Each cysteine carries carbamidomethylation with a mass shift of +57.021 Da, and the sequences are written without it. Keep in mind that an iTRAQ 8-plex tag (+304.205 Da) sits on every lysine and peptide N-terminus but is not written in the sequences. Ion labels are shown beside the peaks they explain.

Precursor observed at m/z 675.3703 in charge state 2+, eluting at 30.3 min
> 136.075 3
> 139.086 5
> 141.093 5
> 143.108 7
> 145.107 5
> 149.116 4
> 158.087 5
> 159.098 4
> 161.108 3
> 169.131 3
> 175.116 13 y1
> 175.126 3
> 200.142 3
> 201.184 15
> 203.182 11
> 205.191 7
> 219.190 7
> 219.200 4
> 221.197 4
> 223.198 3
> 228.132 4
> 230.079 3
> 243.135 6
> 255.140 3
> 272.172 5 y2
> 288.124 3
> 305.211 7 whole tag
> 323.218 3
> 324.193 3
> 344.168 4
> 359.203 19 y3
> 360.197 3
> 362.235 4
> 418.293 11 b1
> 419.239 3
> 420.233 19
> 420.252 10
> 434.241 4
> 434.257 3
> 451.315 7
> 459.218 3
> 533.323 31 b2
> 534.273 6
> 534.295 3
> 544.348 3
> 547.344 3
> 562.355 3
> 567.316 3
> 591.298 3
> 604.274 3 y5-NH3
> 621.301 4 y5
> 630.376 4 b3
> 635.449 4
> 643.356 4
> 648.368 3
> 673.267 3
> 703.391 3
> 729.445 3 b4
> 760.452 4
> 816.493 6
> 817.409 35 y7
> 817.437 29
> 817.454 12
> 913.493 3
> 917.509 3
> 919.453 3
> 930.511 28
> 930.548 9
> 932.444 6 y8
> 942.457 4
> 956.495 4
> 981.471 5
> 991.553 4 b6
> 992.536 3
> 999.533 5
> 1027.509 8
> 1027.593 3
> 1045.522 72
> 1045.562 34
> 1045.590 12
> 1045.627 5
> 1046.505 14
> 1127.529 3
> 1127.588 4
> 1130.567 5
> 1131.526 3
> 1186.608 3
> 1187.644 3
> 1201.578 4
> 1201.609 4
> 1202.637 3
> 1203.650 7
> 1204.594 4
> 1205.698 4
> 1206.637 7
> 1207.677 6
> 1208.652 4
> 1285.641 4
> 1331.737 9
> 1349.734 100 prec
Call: LDPVFDSPR - 0.99
Modified residues: only the fixed ones; Theoretical neutral mass: 1348.7294 Da; Precursor mass error: -2.5 ppm; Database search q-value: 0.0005; Protein: SUN domain-containing protein (SUN1, A0ABI7WBF6); Residues: 130-138; Neutral mass: 1348.726 Da; Order not fixed by the main ion series: F5-D6

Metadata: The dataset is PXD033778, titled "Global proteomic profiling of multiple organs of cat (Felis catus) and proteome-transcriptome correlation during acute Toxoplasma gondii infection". Organism(s): Felis catus. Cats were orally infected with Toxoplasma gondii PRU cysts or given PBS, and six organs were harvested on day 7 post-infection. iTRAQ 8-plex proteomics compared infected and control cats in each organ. Sample details: time: 7 days post-infection. For digestion, trypsin was used. The experiment used TripleTOF 5600 as its mass spectrometer.